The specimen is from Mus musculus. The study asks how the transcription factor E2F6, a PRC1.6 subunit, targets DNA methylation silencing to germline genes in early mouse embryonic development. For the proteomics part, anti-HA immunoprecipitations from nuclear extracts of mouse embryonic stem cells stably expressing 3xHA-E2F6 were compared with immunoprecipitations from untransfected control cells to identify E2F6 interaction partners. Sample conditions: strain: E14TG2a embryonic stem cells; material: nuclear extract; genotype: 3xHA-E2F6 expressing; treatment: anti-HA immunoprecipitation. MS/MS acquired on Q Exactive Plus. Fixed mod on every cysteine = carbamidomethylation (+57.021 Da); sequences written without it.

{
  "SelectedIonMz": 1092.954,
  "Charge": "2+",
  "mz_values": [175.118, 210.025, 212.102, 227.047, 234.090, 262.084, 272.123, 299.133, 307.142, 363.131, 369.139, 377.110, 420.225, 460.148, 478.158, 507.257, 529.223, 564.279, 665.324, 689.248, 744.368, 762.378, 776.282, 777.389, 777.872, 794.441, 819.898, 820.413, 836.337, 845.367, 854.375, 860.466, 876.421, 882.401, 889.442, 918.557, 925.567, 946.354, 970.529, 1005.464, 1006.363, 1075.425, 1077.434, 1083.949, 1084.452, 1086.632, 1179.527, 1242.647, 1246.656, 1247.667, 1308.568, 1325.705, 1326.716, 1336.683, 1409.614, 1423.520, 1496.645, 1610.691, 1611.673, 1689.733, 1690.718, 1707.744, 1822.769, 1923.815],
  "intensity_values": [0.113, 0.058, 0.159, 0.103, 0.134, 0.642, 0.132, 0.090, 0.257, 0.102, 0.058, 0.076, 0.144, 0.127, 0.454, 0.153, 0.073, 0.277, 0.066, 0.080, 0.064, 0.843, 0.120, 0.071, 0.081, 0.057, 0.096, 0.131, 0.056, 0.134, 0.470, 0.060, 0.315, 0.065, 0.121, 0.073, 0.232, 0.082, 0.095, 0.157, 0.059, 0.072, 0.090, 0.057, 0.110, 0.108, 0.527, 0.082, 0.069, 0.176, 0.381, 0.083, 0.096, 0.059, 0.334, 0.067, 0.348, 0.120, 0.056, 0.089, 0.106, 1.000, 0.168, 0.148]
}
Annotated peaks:
307.142  y2
420.225  y3
507.257  y4
564.279  y5
665.324  y6
762.378  y7
876.421  y8
1005.464  y9
1179.527  y11
1308.568  y12
1409.614  y13
1496.645  y14
1610.691  y15
1707.744  y16
854.375  y16 2+
1822.769  y17
1923.815  y18
262.084  b2
363.131  b3
478.158  b4
689.248  b6
776.282  b7
1423.520  b13
744.368  y7-H2O
1689.733  y16-H2O
1690.718  y16-NH3
845.367  y16-H2O 2+
460.148  b4-H2O
234.090  a2
1083.949  precursor-H2O 2+
212.102  PN internal
299.133  PNS internal
377.110  CTD internal
529.223  PNSTE internal
1084.452  precursor-H2O 2+ isotope
1611.673  y15 isotope
Match: TCTDPNSTESSENPTGSLCK, probability 99%
Mods: only the fixed ones; Theoretical neutral mass: 2183.8947 Da; Matched intensity: 77%; From protein: Formin-binding protein 4 (Fnbp4, Q6ZQ03); Location: 662-681; Taxon: Mus musculus